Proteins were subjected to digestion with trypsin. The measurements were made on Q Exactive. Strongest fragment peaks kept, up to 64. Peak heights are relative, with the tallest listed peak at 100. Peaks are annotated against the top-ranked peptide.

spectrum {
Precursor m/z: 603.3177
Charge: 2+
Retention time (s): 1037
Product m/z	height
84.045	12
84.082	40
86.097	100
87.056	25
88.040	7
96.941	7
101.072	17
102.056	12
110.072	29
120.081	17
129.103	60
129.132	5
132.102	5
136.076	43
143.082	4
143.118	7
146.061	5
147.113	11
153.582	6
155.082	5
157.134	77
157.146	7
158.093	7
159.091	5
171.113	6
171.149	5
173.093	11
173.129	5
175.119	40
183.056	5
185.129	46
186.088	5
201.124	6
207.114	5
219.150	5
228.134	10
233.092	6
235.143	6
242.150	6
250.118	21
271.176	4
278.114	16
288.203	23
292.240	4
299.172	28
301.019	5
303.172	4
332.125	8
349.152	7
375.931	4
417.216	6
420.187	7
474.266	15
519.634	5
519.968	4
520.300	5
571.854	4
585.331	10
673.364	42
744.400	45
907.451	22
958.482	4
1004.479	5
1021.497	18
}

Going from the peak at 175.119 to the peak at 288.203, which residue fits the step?
The difference is 113.084, which corresponds to leucine or isoleucine (L/I), residue mass 113.084.

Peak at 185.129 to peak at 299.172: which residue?
A difference of 114.043 is observed; it matches asparagine (N), residue mass 114.043.

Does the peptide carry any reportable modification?
No, there is none to report.

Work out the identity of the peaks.
84.05: immonium E-H2O | 86.10: immonium L/I | 87.06: immonium N | 101.07: immonium Q | 102.06: immonium E | 136.08: immonium Y | 143.08: int(AA) | 157.13: a2 | 158.09: y1-NH3 | 175.12: y1 | 185.13: b2 | 186.09: int(QG) | 228.13: int(LN) | 250.12: int(NY-CO) | 271.18: a3 | 278.11: int(NY) | 288.20: y2 | 299.17: b3 | 349.15: int(NYA) | 420.19: int(NYAA) | 474.27: y4 | 673.36: y6 | 744.40: y7 | 1004.48: y9-NH3 | 1021.50: y9

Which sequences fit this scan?
ALNYAAQGELR
Est. probability: 0.99

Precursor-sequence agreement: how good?
Referenced to the computed m/z of 603.3173, the error is +0.7 ppm.